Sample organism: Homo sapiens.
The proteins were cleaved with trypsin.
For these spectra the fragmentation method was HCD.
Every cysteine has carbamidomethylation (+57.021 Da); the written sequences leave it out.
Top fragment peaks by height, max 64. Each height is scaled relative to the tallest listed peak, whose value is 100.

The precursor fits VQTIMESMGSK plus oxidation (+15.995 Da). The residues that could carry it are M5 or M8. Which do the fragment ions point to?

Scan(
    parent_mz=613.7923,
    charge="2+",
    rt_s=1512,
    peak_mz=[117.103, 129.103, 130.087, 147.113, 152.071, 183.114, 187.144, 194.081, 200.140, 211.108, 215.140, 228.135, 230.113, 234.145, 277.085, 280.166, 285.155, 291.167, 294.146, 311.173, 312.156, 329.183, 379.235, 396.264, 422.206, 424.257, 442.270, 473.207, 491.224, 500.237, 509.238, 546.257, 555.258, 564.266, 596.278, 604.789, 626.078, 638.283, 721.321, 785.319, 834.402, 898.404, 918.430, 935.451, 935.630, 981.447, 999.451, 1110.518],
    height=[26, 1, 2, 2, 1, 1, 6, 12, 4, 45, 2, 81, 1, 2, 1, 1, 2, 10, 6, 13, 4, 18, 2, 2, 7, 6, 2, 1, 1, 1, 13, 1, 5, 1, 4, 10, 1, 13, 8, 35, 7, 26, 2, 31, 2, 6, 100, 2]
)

The modification lies on M5, hence VQTIM[Oxidation]ESMGSK. y4 at 422.206, y5 at 509.238 and y6 at 638.283 can be matched with the modification on M5, but not with it on M8.

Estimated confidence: near certain, 99%
Fragment annotation:
| m/z | ion |
|---|---|
| 129.10 | y1-H2O |
| 130.09 | y1-NH3 |
| 147.11 | y1 |
| 187.14 | int TI-CO |
| 200.14 | a2 |
| 211.11 | b2-NH3 |
| 215.14 | int TI |
| 228.14 | b2 |
| 230.11 | int QT |
| 234.15 | y2 |
| 277.09 | int M[Oxidation]E |
| 291.17 | y3 |
| 311.17 | b3-H2O |
| 312.16 | b3-NH3 |
| 329.18 | b3 |
| 422.21 | y4 |
| 424.26 | b4-H2O |
| 442.27 | b4 |
| 491.22 | y5-H2O |
| 509.24 | y5 |
| 555.26 | y10-H2O^2 |
| 604.79 | precursor-H2O^2 |
| 638.28 | y6 |
| 721.32 | y7-CH4SO |
| 785.32 | y7 |
| 834.40 | y8-CH4SO |
| 898.40 | y8 |
| 935.45 | y9-CH4SO |
| 981.45 | y9-H2O |
| 999.45 | y9 |